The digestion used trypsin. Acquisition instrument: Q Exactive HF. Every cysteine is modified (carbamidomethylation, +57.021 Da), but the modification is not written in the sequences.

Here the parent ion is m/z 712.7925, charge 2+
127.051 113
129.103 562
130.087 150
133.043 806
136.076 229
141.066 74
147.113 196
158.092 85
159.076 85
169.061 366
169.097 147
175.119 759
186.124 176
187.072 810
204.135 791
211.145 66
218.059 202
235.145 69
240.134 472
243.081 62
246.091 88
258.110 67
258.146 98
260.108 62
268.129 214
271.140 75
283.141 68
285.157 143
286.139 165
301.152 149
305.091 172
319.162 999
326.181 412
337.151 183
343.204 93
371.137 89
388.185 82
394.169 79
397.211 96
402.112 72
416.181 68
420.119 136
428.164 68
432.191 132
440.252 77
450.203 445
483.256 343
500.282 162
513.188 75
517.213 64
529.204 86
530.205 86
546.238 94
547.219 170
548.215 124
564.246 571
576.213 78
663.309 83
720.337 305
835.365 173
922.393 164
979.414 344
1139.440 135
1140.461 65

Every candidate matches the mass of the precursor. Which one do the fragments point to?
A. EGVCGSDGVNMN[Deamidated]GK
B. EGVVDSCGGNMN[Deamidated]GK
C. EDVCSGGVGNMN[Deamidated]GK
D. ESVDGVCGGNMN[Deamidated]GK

Answer: A (EGVCGSDGVNMN[Deamidated]GK). Ion types: b and y; matched: 13 for A, 8 for B, 6 for C and 5 for D.

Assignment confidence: 0.99
Explained peaks:
y3 319.162
b2 187.072
C(cam) immonium 133.043
y2 204.135
y5 564.246
y1-H2O 129.103
y4 450.203
b2-H2O 169.061
y10 979.414
y7 720.337
b3-H2O 268.129
CG internal 218.059
y1 147.113
y2-H2O 186.124
y8 835.365
CGS internal 305.091
y5-NH3 547.219
b3 286.139
y9 922.393
y1-NH3 130.087
y3-H2O 301.152
CGSD internal 420.119
y11 1139.440
y4-H2O 432.191
a3 258.146
NM internal 246.091
a2 159.076
y6 663.309
GVN internal 271.140
b4-H2O 428.164
VC internal 260.108